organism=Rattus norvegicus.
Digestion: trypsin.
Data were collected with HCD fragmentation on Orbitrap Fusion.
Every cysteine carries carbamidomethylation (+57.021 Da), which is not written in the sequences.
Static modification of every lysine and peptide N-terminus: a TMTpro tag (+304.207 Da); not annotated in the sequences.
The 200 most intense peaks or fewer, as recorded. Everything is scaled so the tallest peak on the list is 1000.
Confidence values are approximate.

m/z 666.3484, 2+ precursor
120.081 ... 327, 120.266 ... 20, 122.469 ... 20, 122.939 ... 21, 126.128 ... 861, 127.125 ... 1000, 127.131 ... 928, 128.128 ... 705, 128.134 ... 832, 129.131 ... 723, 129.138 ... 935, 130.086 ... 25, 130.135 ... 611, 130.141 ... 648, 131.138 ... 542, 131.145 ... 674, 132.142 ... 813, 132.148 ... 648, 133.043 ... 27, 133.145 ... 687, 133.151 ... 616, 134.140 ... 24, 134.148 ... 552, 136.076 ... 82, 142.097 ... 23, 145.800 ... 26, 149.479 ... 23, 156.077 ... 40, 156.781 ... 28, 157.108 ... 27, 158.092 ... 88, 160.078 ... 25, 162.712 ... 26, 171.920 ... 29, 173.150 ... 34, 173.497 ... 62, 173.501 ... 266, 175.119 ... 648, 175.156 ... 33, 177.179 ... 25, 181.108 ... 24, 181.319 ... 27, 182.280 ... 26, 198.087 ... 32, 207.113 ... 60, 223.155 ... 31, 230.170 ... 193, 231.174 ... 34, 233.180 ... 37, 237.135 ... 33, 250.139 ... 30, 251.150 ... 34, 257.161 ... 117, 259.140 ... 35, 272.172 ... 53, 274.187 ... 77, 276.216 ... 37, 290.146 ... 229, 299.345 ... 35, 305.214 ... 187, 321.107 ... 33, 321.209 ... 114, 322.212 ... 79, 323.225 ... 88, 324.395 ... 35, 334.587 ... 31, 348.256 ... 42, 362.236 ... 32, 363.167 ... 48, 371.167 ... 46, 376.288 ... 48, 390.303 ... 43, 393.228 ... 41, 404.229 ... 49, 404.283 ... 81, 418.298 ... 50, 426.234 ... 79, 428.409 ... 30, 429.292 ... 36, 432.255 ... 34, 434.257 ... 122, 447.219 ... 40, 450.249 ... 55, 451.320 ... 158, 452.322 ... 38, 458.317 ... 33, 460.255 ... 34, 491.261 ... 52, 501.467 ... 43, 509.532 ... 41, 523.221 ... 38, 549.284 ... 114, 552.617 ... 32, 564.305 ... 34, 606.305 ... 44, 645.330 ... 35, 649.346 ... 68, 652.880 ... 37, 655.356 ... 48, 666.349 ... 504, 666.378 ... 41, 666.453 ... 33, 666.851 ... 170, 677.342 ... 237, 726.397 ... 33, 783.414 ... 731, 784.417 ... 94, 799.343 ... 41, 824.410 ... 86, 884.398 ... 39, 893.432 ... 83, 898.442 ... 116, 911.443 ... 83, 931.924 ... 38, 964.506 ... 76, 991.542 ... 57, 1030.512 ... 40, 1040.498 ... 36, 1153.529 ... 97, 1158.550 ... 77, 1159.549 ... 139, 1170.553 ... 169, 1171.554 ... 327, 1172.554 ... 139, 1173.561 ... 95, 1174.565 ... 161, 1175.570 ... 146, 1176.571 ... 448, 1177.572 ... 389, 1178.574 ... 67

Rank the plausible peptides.
EDGAFSFVR, 99%

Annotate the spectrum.
120.081 F immonium, 126.128 reporter ion, 127.125 reporter ion, 127.131 reporter ion, 128.128 reporter ion, 128.134 reporter ion, 129.131 reporter ion, 129.138 reporter ion, 130.135 reporter ion, 130.141 reporter ion, 131.138 reporter ion, 131.145 reporter ion, 132.142 reporter ion, 132.148 reporter ion, 133.145 reporter ion, 133.151 reporter ion, 134.140 reporter ion, 134.148 reporter ion, 157.108 y1-H2O, 158.092 y1-NH3, 175.119 y1, 257.161 y2-NH3, 274.187 y2, 305.214 whole tag, 363.167 internal GAFS, 404.229 y3-NH3, 434.257 b1, 491.261 y4-NH3, 549.284 b2, 606.305 b3, 649.346 a4, 655.356 y5, 666.349 parent(2+), 666.851 parent(2+) iso1, 677.342 b4, 726.397 y6, 783.414 y7, 784.417 y7 iso1, 824.410 b5, 893.432 b6-H2O, 898.442 y8, 911.443 b6, 1040.498 b7-H2O